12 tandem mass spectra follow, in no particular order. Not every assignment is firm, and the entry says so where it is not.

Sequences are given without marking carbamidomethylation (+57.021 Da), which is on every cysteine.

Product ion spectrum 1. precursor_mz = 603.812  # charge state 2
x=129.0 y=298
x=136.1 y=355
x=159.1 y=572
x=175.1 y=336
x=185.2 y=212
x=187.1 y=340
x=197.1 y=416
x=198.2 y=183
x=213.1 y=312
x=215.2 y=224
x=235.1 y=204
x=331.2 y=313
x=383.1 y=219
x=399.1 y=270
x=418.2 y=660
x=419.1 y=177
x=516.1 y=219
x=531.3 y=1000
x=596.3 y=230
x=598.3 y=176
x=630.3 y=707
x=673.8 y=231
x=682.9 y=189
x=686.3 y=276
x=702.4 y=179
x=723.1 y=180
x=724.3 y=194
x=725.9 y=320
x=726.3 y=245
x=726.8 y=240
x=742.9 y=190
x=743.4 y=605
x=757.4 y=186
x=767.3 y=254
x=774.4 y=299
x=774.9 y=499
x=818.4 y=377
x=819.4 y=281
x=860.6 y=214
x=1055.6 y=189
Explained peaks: none
Call: no confident match

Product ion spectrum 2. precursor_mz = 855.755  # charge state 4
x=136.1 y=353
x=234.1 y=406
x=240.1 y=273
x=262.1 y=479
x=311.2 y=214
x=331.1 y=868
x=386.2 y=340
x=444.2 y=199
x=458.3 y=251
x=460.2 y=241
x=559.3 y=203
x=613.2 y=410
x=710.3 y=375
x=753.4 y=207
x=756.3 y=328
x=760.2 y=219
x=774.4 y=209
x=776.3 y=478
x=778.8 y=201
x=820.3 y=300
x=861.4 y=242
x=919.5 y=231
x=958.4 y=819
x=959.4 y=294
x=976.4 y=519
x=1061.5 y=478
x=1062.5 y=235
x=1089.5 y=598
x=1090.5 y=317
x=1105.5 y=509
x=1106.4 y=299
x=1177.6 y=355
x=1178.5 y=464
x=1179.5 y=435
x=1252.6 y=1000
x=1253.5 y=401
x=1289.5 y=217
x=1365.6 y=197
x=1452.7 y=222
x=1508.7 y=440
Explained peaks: none
Call: not identified

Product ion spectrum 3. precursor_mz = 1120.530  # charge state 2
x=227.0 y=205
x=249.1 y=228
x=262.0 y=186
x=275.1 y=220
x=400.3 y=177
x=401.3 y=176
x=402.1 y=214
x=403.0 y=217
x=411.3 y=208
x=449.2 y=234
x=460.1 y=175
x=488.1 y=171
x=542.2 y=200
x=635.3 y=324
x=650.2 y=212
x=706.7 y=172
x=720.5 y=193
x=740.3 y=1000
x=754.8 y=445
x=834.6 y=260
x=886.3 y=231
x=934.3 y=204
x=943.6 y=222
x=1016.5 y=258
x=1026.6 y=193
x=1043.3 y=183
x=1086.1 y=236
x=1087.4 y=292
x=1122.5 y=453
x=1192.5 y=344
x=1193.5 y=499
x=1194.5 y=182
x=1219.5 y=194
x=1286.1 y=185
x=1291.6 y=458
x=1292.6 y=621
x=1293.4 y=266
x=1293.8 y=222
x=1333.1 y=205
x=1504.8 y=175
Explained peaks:
- 635.3: y5
- 1192.5: y11
- 1291.6: y12 +V
- 1504.8: y14 +NV
- 934.3: y17++ +DTF
- 488.1: b5
- 460.1: a5
Call: VSDADTFNVVANGSEVEMTVR, strong

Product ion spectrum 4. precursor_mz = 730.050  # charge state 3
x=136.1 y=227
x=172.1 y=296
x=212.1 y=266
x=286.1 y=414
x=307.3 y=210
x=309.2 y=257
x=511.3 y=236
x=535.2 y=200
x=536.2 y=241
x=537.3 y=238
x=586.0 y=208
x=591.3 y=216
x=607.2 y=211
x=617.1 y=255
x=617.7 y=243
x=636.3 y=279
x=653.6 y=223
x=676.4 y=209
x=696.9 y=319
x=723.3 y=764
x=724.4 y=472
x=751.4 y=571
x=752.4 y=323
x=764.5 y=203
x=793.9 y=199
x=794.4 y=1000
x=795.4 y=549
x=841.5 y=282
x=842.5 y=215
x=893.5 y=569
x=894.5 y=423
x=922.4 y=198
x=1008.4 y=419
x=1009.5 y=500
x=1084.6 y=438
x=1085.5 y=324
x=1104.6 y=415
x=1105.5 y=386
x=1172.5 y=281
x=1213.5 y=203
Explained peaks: none
Call: unknown

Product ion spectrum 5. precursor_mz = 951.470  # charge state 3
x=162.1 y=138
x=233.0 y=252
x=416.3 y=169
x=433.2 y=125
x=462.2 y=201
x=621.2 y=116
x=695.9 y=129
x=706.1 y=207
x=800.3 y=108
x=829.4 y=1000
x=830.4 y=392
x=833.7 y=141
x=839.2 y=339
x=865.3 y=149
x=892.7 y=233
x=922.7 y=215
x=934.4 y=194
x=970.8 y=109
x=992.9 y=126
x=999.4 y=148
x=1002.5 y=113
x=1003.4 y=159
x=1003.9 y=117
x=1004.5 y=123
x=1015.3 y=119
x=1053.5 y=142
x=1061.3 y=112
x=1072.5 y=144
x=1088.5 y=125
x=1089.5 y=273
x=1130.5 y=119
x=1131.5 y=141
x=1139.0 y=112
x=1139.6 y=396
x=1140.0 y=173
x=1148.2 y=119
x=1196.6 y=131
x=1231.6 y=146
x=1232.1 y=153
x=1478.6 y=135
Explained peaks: none
Call: no reliable match

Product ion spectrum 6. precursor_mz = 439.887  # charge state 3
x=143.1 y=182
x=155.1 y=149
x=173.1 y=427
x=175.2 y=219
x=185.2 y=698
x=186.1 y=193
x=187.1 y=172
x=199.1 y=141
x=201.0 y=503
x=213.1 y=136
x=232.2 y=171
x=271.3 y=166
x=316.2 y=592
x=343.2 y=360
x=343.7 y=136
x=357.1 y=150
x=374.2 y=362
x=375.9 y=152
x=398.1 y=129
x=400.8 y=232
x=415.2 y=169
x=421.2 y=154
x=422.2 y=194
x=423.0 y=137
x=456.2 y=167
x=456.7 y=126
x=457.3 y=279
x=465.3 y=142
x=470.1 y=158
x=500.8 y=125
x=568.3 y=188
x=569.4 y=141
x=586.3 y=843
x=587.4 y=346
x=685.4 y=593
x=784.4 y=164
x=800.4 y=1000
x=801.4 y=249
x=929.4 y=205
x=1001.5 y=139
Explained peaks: none
Call: no reliable match

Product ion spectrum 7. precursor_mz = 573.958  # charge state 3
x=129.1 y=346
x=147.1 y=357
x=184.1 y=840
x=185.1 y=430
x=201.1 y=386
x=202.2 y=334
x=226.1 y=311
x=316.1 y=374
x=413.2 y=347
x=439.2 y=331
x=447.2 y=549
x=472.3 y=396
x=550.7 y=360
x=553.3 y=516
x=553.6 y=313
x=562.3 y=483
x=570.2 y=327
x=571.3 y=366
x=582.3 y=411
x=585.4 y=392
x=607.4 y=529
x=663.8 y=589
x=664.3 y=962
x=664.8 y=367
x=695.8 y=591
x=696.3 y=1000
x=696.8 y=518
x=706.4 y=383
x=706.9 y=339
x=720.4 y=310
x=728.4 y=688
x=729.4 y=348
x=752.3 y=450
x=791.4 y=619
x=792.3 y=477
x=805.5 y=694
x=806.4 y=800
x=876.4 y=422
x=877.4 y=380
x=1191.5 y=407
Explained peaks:
- 147.1: y1 +K
- 728.4: y5
- 562.3: b5
- 806.4: b7 +DE
- 447.2: b8++ +S
- 129.1: y1-H2O
- 729.4: y5 M+1
Call: FSEVVDESVYVYRK, very weak

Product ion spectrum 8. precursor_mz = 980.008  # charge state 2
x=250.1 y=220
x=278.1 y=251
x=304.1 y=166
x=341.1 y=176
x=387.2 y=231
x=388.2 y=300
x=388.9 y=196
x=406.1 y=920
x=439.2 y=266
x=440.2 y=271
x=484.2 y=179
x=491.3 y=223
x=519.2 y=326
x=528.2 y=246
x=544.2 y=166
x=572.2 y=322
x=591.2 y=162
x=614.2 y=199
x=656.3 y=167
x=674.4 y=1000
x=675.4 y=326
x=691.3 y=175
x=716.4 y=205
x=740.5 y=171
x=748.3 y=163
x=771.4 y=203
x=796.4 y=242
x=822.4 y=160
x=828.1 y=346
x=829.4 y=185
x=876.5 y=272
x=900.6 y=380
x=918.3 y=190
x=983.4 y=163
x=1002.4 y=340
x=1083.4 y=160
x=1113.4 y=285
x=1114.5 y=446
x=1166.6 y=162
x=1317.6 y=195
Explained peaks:
- 674.4: y6
- 1113.4: y10
- 278.1: b2 +NY
- 406.1: b3 +Q
- 519.2: b4 +I
- 656.3: y6-H2O
- 388.2: b3-H2O
- 829.4: b7-NH3
- 250.1: a2
- 491.3: a4
- 675.4: y6 M+1
Call: NYQIVVEPENVPTLTDK, strong

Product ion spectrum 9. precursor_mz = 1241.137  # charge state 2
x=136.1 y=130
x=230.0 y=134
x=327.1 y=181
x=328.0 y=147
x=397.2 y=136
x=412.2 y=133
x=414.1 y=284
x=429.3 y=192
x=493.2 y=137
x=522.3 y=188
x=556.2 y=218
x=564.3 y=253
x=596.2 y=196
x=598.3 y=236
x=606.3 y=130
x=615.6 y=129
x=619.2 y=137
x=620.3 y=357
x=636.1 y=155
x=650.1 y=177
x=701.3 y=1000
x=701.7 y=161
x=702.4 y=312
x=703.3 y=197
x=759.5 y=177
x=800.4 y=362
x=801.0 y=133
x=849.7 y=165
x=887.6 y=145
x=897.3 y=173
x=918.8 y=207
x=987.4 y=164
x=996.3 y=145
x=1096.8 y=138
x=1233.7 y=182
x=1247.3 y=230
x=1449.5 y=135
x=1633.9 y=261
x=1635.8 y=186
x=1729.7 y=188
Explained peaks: none
Call: unknown

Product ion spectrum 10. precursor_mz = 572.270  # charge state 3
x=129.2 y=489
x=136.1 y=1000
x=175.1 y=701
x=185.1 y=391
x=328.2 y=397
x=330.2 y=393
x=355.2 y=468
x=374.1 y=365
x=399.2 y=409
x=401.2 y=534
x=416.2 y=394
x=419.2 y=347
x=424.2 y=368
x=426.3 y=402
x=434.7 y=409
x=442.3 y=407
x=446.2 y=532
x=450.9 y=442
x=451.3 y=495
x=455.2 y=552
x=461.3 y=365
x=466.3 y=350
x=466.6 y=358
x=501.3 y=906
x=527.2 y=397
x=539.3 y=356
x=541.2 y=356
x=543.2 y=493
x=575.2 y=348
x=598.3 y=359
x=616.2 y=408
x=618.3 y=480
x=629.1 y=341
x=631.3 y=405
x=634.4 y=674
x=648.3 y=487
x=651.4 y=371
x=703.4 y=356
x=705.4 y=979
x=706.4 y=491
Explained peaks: none
Call: unidentified

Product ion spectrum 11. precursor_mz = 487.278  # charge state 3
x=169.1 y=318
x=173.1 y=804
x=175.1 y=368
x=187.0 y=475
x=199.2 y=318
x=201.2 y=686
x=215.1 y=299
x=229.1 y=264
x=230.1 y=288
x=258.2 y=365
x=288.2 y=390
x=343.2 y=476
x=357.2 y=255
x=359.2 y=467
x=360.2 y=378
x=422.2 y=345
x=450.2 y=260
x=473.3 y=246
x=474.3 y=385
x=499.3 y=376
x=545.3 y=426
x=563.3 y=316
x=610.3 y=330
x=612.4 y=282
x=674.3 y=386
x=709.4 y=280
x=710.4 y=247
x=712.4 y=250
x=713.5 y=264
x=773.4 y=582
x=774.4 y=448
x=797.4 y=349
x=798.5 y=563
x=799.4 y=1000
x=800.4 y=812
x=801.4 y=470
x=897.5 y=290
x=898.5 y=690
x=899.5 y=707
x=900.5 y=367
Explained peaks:
- 175.1: y1 +R
- 288.2: y2 +L
- 563.3: y4 +DC
- 545.3: y8++
- 674.3: y10++ +RT
- 229.1: b5+++
- 798.5: b6 +L
- 897.5: b7 +V
- 343.2: a3 or b5++
Call: LRTWKLVDCLR, moderate

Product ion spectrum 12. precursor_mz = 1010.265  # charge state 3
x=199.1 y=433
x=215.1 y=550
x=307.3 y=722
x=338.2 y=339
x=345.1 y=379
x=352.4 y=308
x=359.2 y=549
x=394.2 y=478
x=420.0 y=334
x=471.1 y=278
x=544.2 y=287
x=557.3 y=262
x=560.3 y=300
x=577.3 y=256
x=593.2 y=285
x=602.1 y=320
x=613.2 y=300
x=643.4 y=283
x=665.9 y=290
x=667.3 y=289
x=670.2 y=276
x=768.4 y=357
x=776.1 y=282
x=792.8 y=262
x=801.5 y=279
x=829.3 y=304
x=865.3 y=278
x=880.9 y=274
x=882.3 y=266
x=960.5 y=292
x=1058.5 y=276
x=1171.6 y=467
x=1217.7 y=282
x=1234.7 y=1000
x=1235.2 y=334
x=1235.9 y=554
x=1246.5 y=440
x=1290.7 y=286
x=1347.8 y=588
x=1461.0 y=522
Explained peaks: none
Call: no reliable match

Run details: The sample was obtained from Trichodesmium erythraeum IMS101. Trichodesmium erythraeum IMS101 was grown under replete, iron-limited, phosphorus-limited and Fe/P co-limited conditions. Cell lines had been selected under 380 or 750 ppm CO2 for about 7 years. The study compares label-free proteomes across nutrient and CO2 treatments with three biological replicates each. Digestion: trypsin. Note that the instrument was Orbitrap Fusion. Fragment masses are of low resolution, good to about 0.5 m/z.